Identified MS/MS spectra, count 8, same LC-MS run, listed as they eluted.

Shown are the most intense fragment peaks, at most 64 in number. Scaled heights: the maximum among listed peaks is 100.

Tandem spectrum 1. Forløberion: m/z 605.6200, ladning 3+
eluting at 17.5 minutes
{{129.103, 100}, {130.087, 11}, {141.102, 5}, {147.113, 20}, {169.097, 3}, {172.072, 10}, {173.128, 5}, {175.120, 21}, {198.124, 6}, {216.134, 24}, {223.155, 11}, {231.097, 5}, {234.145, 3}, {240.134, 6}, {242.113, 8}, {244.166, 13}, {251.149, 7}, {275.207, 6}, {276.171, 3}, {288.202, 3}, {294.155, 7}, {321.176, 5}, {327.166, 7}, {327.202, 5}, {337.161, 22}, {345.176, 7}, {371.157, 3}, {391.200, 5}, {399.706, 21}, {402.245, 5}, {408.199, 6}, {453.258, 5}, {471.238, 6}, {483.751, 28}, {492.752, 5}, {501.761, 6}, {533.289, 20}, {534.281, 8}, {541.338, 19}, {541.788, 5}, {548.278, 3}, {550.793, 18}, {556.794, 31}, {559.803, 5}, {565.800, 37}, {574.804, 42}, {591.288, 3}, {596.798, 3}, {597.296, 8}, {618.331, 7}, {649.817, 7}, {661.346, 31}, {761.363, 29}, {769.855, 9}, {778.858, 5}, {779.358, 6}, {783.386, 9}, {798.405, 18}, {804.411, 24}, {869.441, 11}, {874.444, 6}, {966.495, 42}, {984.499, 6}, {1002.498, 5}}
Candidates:
- (carb)-SKEESSGTPAHQMNLR (very strong)
Fragment annotation:
mz,ion
175.120,y1
242.113,b2-NH3
288.202,y2
327.166,internal GTPA
337.161,internal AHQ
371.157,b3-NH3
399.706,y6(2+)
402.245,y3
483.751,y8(2+)
533.289,y4
534.281,y9(2+)
597.296,y11-H2O(2+)
649.817,y12(2+)
661.346,y5
769.855,y14-H2O(2+)
778.858,y14(2+)
779.358,y14(2+) iso1
798.405,y6
869.441,y7
966.495,y8

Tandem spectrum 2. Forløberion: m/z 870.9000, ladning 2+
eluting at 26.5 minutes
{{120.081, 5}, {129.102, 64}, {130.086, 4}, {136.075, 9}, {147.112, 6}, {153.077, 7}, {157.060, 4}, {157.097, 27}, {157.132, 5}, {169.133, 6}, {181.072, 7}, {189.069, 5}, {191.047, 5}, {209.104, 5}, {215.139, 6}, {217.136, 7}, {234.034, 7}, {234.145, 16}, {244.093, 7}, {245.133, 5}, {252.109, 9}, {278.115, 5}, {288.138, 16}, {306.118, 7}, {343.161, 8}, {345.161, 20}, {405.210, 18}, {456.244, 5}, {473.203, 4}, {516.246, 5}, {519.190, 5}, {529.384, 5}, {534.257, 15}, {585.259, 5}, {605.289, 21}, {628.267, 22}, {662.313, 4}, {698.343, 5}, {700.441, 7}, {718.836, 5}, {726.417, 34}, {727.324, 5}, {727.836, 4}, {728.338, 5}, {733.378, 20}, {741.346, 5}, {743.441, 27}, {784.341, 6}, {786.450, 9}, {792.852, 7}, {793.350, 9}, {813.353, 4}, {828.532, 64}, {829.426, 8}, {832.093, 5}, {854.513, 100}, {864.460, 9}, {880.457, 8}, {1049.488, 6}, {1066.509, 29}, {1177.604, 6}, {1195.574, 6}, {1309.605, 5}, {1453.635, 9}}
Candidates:
- (carb)-LMGSNEGEFKAEGNSK (very strong)
Fragment annotation:
mz,ion
120.081,imm(F)
129.102,a1
130.086,y1-NH3
147.112,y1
157.097,b1
189.069,internal MG
234.145,y2
244.093,internal NE
288.138,b2
345.161,b3
405.210,y4
516.246,y5-H2O
534.257,y5
605.289,y6
727.324,y14(2+)
733.378,y7
784.341,y15-NH3(2+)
792.852,y15(2+)
793.350,y15(2+) iso1
880.457,y8
1049.488,y10-NH3
1066.509,y10
1195.574,y11
1309.605,y12
1453.635,y14

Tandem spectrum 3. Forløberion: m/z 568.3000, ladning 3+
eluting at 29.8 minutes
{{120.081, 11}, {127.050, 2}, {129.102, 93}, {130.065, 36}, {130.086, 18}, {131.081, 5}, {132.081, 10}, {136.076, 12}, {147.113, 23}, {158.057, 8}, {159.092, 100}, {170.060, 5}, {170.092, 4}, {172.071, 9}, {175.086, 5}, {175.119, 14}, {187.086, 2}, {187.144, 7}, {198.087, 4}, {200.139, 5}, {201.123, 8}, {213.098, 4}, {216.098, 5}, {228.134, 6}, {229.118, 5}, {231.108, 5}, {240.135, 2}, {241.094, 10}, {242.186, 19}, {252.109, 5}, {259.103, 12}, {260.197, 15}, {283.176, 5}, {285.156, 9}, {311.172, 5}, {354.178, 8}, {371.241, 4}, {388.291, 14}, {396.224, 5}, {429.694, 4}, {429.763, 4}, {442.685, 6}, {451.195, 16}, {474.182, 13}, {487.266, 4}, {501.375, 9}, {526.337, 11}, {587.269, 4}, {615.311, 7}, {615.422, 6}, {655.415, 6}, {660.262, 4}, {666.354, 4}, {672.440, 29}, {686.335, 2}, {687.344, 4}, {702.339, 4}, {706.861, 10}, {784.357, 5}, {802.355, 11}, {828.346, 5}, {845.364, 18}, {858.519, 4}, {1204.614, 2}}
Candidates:
- (carb)-GGTLKDDDWGNIKIK (strong)
Fragment annotation:
mz,ion
129.102,y1-H2O
130.086,y1-NH3
147.113,y1
158.057,b2
159.092,imm(W)
172.071,internal GN
200.139,internal NI-CO
228.134,internal NI
231.108,a3
241.094,b3-H2O
242.186,y2-H2O
259.103,b3
260.197,y2
285.156,internal GNI
354.178,b4-H2O
388.291,y3
429.763,y7(2+)
474.182,internal KDDD
501.375,y4
615.311,b6
615.422,y5
655.415,y6-NH3
666.354,y11(2+)
672.440,y6
845.364,b8
858.519,y7

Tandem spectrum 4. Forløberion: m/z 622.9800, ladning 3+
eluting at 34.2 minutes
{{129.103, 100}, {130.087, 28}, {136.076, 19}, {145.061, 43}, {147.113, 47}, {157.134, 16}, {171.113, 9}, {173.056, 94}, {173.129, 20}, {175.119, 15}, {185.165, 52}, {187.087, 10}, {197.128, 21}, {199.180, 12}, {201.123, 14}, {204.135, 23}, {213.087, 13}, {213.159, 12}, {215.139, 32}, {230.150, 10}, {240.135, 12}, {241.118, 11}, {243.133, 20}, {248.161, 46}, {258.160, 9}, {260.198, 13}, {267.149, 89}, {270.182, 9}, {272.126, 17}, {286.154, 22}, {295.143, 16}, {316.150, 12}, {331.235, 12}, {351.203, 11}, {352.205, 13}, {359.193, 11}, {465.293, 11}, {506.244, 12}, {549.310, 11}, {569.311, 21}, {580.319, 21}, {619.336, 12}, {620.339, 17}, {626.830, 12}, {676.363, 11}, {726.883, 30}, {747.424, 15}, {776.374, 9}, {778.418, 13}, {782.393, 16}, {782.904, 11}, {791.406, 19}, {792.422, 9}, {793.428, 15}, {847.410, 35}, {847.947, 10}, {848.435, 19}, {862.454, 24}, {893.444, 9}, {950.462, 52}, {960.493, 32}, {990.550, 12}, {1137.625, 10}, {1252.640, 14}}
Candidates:
- (carb)-ELETVDFKDKLEETK (very strong)
Fragment annotation:
mz,ion
129.103,y1-H2O
130.087,y1-NH3
145.061,a1
147.113,y1
173.056,b1
230.150,y2-H2O
248.161,y2
316.150,internal TVD
359.193,y3-H2O
506.244,y4
569.311,y9(2+)
619.336,y5
626.830,y10(2+)
676.363,y11(2+)
726.883,y12(2+)
747.424,y6
782.393,y13-H2O(2+)
791.406,y13(2+)
847.947,y14(2+)
862.454,y7
990.550,y8
1137.625,y9
1252.640,y10

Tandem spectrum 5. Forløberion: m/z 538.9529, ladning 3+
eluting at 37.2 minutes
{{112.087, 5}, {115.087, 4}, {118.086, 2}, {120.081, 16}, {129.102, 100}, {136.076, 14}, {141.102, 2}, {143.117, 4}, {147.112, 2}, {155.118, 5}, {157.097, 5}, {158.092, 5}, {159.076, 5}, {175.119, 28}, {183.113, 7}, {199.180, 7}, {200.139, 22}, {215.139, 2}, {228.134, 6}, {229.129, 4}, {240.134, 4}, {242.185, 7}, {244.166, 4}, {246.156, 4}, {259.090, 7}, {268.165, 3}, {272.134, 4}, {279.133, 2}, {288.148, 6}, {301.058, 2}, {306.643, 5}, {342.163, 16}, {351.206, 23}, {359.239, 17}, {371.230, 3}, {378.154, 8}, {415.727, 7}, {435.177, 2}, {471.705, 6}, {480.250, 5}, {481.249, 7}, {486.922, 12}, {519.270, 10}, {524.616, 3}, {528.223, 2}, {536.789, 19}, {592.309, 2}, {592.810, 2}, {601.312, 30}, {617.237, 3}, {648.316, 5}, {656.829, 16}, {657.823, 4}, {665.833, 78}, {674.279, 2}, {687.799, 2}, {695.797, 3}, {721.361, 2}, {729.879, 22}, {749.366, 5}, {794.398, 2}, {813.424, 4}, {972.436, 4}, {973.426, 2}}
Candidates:
- (carb)-LKEELEEARDIAR (very strong)
Fragment annotation:
mz,ion
112.087,imm(R-NH3)
129.102,a1
157.097,b1
158.092,y1-NH3
175.119,y1
229.129,y2-NH3
246.156,y2
259.090,internal EE
268.165,b2-NH3
272.134,internal RD
351.206,y6(2+)
359.239,y3
415.727,y7(2+)
480.250,y8(2+)
486.922,y12(3+)
536.789,y9(2+)
592.309,y10-H2O(2+)
592.810,y10-H2O(2+) iso1
601.312,y10(2+)
656.829,y11-H2O(2+)
665.833,y11(2+)
721.361,y12-NH3(2+)
729.879,y12(2+)
813.424,y7-NH3

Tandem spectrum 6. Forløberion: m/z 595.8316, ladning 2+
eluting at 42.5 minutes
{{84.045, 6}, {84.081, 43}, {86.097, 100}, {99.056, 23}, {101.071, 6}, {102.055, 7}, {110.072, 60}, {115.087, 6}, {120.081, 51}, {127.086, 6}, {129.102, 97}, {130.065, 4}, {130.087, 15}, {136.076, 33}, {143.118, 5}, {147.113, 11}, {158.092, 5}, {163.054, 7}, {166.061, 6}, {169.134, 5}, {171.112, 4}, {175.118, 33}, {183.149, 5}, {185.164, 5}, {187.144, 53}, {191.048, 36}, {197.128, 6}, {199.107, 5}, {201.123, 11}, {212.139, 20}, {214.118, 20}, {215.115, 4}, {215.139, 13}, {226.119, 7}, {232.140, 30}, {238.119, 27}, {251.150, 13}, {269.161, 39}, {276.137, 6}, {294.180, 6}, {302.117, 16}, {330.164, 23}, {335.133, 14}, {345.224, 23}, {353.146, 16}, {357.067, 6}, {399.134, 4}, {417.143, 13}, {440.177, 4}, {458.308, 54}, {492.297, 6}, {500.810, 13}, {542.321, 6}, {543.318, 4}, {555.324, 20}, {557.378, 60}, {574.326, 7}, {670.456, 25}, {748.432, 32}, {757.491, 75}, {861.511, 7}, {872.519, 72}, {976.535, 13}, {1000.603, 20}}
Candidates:
- (carb)-M(ox)KDSLVLLGR (very strong)
Fragment annotation:
mz,ion
84.081,imm(K-NH3)
86.097,imm(L/I)
143.118,internal LG-CO
158.092,y1-NH3
163.054,a1
171.112,internal LG
175.118,y1
191.048,b1
201.123,internal SL
215.115,y2-NH3
232.140,y2
302.117,b2-NH3
345.224,y3
417.143,b3-NH3
458.308,y4
492.297,y9-NH3(2+)
500.810,y9(2+)
557.378,y5
670.456,y6
757.491,y7
872.519,y8

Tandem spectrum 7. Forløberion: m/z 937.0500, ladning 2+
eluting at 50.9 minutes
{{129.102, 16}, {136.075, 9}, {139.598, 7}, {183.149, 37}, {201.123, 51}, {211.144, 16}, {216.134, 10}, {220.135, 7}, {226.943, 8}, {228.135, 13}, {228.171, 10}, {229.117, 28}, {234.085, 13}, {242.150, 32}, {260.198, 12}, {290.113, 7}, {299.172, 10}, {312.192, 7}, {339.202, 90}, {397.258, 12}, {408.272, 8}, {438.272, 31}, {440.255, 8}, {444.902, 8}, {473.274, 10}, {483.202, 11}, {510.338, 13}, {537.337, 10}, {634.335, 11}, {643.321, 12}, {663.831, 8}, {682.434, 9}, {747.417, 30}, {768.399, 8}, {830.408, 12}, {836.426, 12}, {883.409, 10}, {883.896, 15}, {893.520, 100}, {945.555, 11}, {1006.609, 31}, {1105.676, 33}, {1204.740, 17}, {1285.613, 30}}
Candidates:
- DITPLQVVLPNTALHLK at M+1 (strong)
Fragment annotation:
mz,ion
129.102,y1-H2O
201.123,a2
229.117,b2
260.198,y2
312.192,internal ITP
339.202,internal PLQ
397.258,y3
438.272,internal PLQV
440.255,internal TPLQ
510.338,y4
537.337,internal PLQVV
634.335,internal PNTALH
682.434,y6
893.520,y8
1006.609,y9
1105.676,y10
1204.740,y11

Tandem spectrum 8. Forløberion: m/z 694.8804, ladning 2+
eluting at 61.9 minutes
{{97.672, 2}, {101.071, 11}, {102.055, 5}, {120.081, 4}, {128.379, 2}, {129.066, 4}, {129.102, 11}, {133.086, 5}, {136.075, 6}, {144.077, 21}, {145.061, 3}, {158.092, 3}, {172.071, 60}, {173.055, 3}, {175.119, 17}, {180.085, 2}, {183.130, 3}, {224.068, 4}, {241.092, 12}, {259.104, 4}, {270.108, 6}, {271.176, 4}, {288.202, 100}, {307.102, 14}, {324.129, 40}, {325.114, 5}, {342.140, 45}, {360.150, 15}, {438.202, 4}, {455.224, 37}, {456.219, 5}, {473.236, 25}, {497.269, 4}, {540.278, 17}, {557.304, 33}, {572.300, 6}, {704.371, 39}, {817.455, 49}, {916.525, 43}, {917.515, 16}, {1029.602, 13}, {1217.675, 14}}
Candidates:
- (carb)-QSTLVLFPGDLR (very strong)
Fragment annotation:
mz,ion
101.071,imm(Q)
120.081,imm(F)
144.077,a1
145.061,internal GD-CO
158.092,y1-NH3
172.071,b1
173.055,internal GD
175.119,y1
241.092,b2-H2O
259.104,b2
270.108,internal PGD
271.176,y2-NH3
288.202,y2
342.140,b3-H2O
360.150,b3
455.224,b4-H2O
473.236,b4
540.278,y5-NH3
557.304,y5
572.300,b5
704.371,y6
817.455,y7
916.525,y8
1029.602,y9
1217.675,y11

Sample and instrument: The sample was prepared from Homo sapiens. Experimental condition: material: lung tissue; clinical group: lung squamous cell carcinoma tumor; method: label-free LC-MS/MS, Q Exactive, basic reversed-phase fractionation; fraction: bRPLC fraction 03. The protein sample was treated with trypsin for digestion. The experiment used HCD for fragmentation.